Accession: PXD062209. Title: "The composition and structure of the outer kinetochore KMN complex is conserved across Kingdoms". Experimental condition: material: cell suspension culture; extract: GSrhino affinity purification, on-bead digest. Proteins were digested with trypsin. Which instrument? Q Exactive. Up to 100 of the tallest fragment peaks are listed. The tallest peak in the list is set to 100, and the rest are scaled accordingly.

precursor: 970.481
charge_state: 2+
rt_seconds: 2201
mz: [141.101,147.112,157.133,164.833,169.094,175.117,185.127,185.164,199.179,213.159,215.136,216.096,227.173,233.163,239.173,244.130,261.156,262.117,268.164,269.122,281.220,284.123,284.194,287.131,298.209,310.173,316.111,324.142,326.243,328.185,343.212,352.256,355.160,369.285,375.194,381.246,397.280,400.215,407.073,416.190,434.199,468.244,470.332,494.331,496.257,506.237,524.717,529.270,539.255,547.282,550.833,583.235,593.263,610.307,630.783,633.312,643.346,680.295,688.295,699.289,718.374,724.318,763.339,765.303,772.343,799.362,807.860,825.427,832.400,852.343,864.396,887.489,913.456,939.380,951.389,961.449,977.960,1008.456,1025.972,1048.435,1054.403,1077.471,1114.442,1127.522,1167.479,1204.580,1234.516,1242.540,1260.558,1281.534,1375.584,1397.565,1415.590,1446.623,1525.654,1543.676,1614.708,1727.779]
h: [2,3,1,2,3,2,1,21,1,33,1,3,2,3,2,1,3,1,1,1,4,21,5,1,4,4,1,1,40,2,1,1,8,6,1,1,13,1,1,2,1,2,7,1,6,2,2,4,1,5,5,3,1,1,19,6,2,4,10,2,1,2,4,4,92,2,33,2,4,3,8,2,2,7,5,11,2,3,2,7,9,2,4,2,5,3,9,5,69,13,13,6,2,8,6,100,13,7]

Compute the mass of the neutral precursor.
1938.947 Da [(m/z − 1.00728) × 2].

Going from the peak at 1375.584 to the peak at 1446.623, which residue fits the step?
gap=71.039; residue=alanine (A); residue mass=71.037

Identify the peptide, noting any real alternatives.
1. VILAPADPSDEAQHWYK | 0.99

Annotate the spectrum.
[(1543.676, "y13"), (772.343, "y13++"), (1260.558, "y10"), (326.243, "b3"), (807.860, "y14++"), (213.159, "b2"), (185.164, "a2"), (284.123, "int(PAD)"), (630.783, "y10++"), (397.280, "b4"), (1614.708, "y14"), (1375.584, "y11"), (961.449, "y7"), (688.295, "y11++"), (1446.623, "y12"), (355.160, "int(APAD)"), (864.396, "y15++"), (1727.779, "y15"), (633.312, "y4"), (1525.654, "y13-H2O"), (369.285, "a4"), (496.257, "y3"), (1242.540, "y10-H2O"), (310.173, "y2"), (832.400, "y6"), (298.209, "int(ILA)"), (763.339, "y13-H2O++"), (583.235, "int(PADPSD)"), (147.112, "y1"), (227.173, "int(IL)"), (494.331, "b5"), (324.142, "int(HW)"), (316.111, "int(DEA)"), (185.127, "int(LA)"), (157.133, "int(LA-CO)"), (199.179, "int(IL-CO)")]
Further peaks fit a co-eluting peptide: IFNTAINLNSGDSSNMNK [z=2] - b2 261.156, y4 506.237, b5 547.282, y8 852.343, b8 887.489, y9 939.380